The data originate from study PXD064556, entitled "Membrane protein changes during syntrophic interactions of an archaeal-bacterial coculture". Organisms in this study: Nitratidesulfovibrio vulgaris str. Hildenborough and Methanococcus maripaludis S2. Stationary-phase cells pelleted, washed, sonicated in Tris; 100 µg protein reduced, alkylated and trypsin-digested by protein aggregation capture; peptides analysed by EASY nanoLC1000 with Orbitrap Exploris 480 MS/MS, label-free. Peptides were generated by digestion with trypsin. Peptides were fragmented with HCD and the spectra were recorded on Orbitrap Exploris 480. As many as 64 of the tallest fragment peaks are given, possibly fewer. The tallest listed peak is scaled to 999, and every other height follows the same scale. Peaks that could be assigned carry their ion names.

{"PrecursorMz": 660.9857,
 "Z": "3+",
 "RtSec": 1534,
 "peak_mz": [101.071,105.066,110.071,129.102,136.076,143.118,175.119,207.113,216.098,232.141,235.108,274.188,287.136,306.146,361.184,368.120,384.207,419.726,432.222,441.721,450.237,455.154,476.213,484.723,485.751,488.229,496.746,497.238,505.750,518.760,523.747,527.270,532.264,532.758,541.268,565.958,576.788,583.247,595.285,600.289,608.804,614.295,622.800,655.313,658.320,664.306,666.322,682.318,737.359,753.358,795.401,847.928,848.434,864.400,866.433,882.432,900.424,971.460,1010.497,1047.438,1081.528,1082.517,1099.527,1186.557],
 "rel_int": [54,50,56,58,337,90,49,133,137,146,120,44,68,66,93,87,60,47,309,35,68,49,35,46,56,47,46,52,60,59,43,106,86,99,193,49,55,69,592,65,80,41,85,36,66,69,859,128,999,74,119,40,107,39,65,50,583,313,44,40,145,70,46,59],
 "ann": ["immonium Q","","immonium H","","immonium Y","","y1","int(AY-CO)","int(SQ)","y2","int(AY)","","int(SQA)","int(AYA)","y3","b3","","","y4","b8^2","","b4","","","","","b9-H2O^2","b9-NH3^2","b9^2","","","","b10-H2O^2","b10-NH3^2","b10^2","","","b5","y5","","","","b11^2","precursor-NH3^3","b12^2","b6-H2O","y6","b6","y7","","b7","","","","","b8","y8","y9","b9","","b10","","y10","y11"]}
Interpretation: DDHSKVISQAYAAYAEGR (0.99)
Mass error: +0.8 ppm
Matched intensity: 81%
Bonds covered: 15 of 17
Protein's organism: Methanococcus maripaludis
Precursor neutral mass: 1979.935 Da